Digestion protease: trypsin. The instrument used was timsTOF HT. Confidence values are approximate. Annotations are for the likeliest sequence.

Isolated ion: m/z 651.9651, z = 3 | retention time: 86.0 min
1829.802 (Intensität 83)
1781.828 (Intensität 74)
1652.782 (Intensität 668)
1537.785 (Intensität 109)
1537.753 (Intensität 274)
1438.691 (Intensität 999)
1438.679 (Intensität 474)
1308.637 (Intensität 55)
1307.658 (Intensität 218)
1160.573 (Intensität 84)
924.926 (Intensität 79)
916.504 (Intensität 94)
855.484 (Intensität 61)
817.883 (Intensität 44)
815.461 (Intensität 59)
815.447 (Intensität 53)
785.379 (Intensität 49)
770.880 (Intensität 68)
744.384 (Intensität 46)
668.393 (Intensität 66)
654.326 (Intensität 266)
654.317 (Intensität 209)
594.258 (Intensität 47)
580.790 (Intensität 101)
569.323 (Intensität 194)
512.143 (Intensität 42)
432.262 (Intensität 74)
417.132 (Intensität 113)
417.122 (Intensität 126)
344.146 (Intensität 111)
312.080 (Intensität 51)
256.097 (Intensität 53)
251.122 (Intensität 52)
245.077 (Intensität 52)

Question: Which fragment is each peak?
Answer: {"y3": 432.262, "y4": 569.323, "y5": 668.393, "y6": 815.461, "y7": 916.504, "y9": 1160.573, "y9²⁺": 580.790, "y10": 1307.658, "y10²⁺": 654.326, "y11": 1438.679, "y12": 1537.753, "y13": 1652.782, "y14": 1781.828, "b4": 417.122, "y13-H2O²⁺": 817.883, "internal-ED": 245.077, "internal-EDV": 344.146}

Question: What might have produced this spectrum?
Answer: DGEDVMFDETFVHWVK
Conf.: high

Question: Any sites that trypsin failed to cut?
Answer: The peptide contains none.